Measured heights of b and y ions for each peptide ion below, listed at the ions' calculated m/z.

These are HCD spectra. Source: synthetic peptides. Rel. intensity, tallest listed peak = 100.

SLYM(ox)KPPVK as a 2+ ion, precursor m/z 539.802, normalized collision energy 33
-----
> 147.113 | 20% <y1+>
> 201.123 | 25% <b2+>
> 246.181 | 4% <y2+>
> 284.694 | 1% <y5++>
> 343.234 | 12% <y3+>
> 358.212 | 3% <y6++>
> 364.187 | 12% <b3+>
> 368.689 | 2% <b6++>
> 417.215 | 2% <b7++>
> 439.744 | 33% <y7++>
> 440.287 | 100% <y4+>
> 496.286 | 5% <y8++>
> 511.222 | 4% <b4+>
> 568.382 | 31% <y5+>
> 639.317 | 2% <b5+>
> 715.417 | 23% <y6+>
> 736.370 | 3% <b6+>
> 878.480 | 38% <y7+>
> 932.491 | 2% <b8+>
-----

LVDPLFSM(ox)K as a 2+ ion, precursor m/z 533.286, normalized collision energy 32
-----
> 147.113 | 3% <y1+>
> 213.160 | 57% <b2+>
> 294.148 | 9% <y2+>
> 321.170 | 1% <y5++>
> 328.187 | 30% <b3+>
> 369.696 | 28% <y6++>
> 381.180 | 28% <y3+>
> 425.239 | 1% <b4+>
> 427.210 | 9% <y7++>
> 528.249 | 31% <y4+>
> 538.324 | 1% <b5+>
> 641.333 | 12% <y5+>
> 685.392 | 1% <b6+>
> 738.385 | 100% <y6+>
> 853.412 | 75% <y7+>
> 952.481 | 11% <y8+>
-----

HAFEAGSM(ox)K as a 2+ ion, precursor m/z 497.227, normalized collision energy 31
-----
> 147.113 | 62% <y1+>
> 209.103 | 100% <b2+>
> 243.111 | 4% <b4++>
> 294.148 | 6% <y2+>
> 356.172 | 6% <b3+>
> 438.202 | 6% <y4+>
> 485.214 | 6% <b4+>
> 509.239 | 8% <y5+>
> 613.273 | 4% <b6+>
> 638.281 | 5% <y6+>
> 700.305 | 13% <b7+>
> 785.350 | 34% <y7+>
> 856.387 | 25% <y8+>
-----

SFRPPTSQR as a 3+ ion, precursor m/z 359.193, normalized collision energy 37
-----
> 175.119 | 100% <y1+>
> 196.108 | 15% <b3++>
> 235.108 | 3% <b2+>
> 244.634 | 3% <b4++>
> 294.659 | 5% <y5++>
> 303.178 | 15% <y2+>
> 343.185 | 8% <y6++>
> 343.685 | 4% <b6++>
> 390.210 | 49% <y3+>
> 391.209 | 57% <b3+>
> 421.236 | 22% <y7++>
> 488.262 | 13% <b4+>
> 491.257 | 22% <y4+>
> 494.770 | 11% <y8++>
> 588.310 | 27% <y5+>
> 685.363 | 39% <y6+>
> 686.362 | 12% <b6+>
-----

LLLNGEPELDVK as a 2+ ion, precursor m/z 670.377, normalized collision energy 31
-----
> 147.113 | 8% <y1+>
> 227.175 | 91% <b2+>
> 246.181 | 19% <y2+>
> 340.259 | 7% <b3+>
> 350.697 | 3% <y6++>
> 361.208 | 10% <y3+>
> 454.302 | 2% <b4+>
> 474.292 | 12% <y4+>
> 511.324 | 1% <b5+>
> 557.293 | 2% <y10++>
> 603.335 | 3% <y5+>
> 640.366 | 1% <b6+>
> 700.388 | 100% <y6+>
> 829.430 | 7% <y7+>
> 866.462 | 1% <b8+>
> 886.452 | 42% <y8+>
> 1000.495 | 62% <y9+>
> 1094.573 | 2% <b10+>
> 1113.579 | 51% <y10+>
> 1226.663 | 3% <y11+>
-----

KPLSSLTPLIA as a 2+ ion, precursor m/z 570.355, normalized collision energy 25
-----
> 203.139 | 24% <y2+>
> 412.747 | 11% <b8++>
> 413.276 | 13% <y4+>
> 469.289 | 31% <b9++>
> 514.324 | 3% <y5+>
> 525.832 | 30% <b10++>
> 626.387 | 6% <b6+>
> 727.435 | 24% <b7+>
> 937.572 | 100% <b9+>
> 1050.656 | 3% <b10+>
-----

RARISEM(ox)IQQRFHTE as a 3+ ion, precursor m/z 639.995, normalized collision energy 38
-----
> 148.060 | 100% <y1+>
> 192.627 | 53% <b3++>
> 249.108 | 96% <y2+>
> 357.206 | 97% <b6++>
> 386.167 | 58% <y3+>
> 430.724 | 15% <b7++>
> 551.295 | 16% <b9++>
> 615.325 | 17% <b10++>
> 689.337 | 20% <y5+>
> 713.405 | 25% <b6+>
> 817.395 | 31% <y6+>
> 945.454 | 64% <y7+>
> 1058.538 | 31% <y8+>
-----

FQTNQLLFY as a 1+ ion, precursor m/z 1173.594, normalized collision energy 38
-----
> 182.081 | 2% <y1+>
> 276.134 | 100% <b2+>
> 329.150 | 9% <y2+>
> 377.182 | 29% <b3+>
> 491.225 | 25% <b4+>
> 619.283 | 17% <b5+>
> 732.367 | 4% <b6+>
-----

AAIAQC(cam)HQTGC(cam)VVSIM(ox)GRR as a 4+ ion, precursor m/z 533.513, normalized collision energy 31
-----
> 130.085 | 6% <y3+++>
> 143.081 | 19% <b2+>
> 175.119 | 8% <y1+>
> 256.166 | 12% <b3+>
> 327.203 | 2% <b4+>
> 368.200 | 3% <y6++>
> 417.734 | 2% <y7++>
> 467.269 | 2% <y8++>
> 506.254 | 12% <y13+++>
> 535.277 | 2% <y4+>
> 547.284 | 3% <y9++>
> 559.597 | 17% <y14+++>
> 575.795 | 9% <y10++>
> 602.284 | 11% <y15+++>
> 615.292 | 4% <b6+>
> 625.963 | 100% <y16+++>
> 663.657 | 47% <y17+++>
> 687.336 | 12% <y18+++>
> 690.348 | 20% <y12++>
> 698.827 | 2% <b13++>
> 735.393 | 4% <y6+>
> 752.351 | 2% <b7+>
> 758.877 | 17% <y13++>
> 838.893 | 15% <y14++>
> 902.922 | 3% <y15++>
> 938.440 | 2% <y16++>
-----

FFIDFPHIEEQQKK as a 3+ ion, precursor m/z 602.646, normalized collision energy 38
-----
> 147.113 | 25% <y1+>
> 275.208 | 26% <y2+>
> 295.144 | 49% <b2+>
> 403.266 | 9% <y3+>
> 451.751 | 1% <y7++>
> 520.280 | 88% <y8++>
> 523.255 | 3% <b4+>
> 531.325 | 11% <y4+>
> 568.807 | 100% <y9++>
> 638.306 | 2% <b10++>
> 642.341 | 26% <y10++>
> 660.367 | 18% <y5+>
> 699.854 | 15% <y11++>
> 756.396 | 19% <y12++>
> 766.364 | 2% <b12++>
> 789.410 | 50% <y6+>
> 829.930 | 4% <y13++>
> 902.494 | 57% <y7+>
> 1039.553 | 30% <y8+>
> 1136.606 | 39% <y9+>
> 1283.674 | 3% <y10+>
> 1398.701 | 5% <y11+>
-----

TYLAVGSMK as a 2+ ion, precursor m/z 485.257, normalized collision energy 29
-----
> 147.113 | 3% <y1+>
> 265.118 | 42% <b2+>
> 278.153 | 5% <y2+>
> 353.202 | 1% <y7++>
> 365.185 | 4% <y3+>
> 378.202 | 7% <b3+>
> 422.207 | 17% <y4+>
> 434.733 | 1% <y8++>
> 449.239 | 2% <b4+>
> 521.275 | 22% <y5+>
> 548.308 | 1% <b5+>
> 592.312 | 51% <y6+>
> 705.396 | 100% <y7+>
> 868.460 | 6% <y8+>
-----

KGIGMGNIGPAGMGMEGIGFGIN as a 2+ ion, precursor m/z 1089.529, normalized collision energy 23
-----
> 133.061 | 16% <y1+>
> 246.145 | 12% <y2+>
> 299.208 | 9% <b3+>
> 303.166 | 16% <y3+>
> 450.235 | 26% <y4+>
> 487.270 | 12% <b5+>
> 507.256 | 74% <y5+>
> 544.291 | 9% <b6+>
> 620.340 | 10% <y6+>
> 658.334 | 12% <b7+>
> 677.362 | 28% <y7+>
> 751.352 | 7% <b16++>
> 771.418 | 62% <b8+>
> 779.862 | 27% <b17++>
> 806.404 | 10% <y8+>
> 828.440 | 33% <b9+>
> 836.404 | 26% <b18++>
> 864.915 | 40% <b19++>
> 938.449 | 52% <b20++>
> 966.960 | 100% <b21++>
> 994.466 | 23% <y10+>
> 996.530 | 28% <b11+>
> 1023.502 | 85% <b22++>
> 1053.551 | 13% <b12+>
> 1182.528 | 16% <y12+>
> 1184.591 | 32% <b13+>
> 1350.618 | 11% <y14+>
> 1372.653 | 21% <b15+>
> 1407.640 | 17% <y15+>
> 1501.696 | 9% <b16+>
-----

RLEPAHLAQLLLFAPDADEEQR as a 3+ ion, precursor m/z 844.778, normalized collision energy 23
-----
> 175.119 | 6% <y1+>
> 352.696 | 4% <b6++>
> 409.238 | 4% <b7++>
> 444.756 | 4% <b8++>
> 480.207 | 14% <y8++>
> 508.785 | 29% <b9++>
> 515.725 | 4% <y9++>
> 561.263 | 4% <y4+>
> 565.327 | 60% <b10++>
> 621.870 | 93% <b11++>
> 678.411 | 80% <b12++>
> 747.327 | 4% <y6+>
> 751.946 | 49% <b13++>
> 787.464 | 61% <b14++>
> 822.915 | 9% <y14++>
> 888.505 | 3% <b8+>
> 959.406 | 100% <y8+>
> 1030.444 | 41% <y9+>
> 1115.579 | 4% <b20++>
> 1177.512 | 46% <y10+>
> 1290.596 | 21% <y11+>
> 1355.816 | 4% <b12+>
> 1403.680 | 8% <y12+>
> 1573.921 | 4% <b14+>
-----